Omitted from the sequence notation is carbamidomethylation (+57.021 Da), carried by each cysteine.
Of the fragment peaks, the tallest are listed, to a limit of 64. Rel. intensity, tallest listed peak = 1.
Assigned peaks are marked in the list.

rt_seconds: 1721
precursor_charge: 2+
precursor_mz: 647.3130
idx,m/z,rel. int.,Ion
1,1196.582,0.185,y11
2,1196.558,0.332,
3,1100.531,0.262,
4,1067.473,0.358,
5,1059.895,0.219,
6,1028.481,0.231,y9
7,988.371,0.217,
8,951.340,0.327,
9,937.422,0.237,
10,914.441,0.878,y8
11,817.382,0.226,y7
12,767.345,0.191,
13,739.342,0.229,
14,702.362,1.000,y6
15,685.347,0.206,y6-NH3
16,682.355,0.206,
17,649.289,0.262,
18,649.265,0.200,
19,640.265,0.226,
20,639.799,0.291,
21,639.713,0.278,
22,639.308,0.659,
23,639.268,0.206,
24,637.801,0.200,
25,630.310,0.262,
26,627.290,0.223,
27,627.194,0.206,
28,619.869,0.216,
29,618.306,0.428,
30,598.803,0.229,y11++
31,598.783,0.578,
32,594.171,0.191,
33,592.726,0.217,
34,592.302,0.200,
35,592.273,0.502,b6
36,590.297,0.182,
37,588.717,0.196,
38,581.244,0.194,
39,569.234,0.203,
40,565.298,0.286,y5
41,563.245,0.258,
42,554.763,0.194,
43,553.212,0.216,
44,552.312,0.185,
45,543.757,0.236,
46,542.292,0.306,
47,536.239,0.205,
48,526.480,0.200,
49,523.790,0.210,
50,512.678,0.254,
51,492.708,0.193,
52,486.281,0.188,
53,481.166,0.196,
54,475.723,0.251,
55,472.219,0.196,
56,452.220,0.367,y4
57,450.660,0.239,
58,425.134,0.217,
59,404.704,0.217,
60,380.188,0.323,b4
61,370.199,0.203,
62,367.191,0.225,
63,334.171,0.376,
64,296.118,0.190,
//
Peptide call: PPANPDHIGGYR
Conf.: almost certain, 99%
Also possible: none
Mods: none | Chemical formula: C57H84N18O17 | Calculated mass: 1292.6262 Da | Bonds covered: 7 of 11 | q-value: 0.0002 | Measured neutral mass: 1292.611 Da

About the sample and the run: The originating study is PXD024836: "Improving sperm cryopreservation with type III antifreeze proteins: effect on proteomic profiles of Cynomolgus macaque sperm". Sample conditions: organism: Macaca fascicularis; material: sperm. Protease: trypsin. Spectra from timsTOF Pro.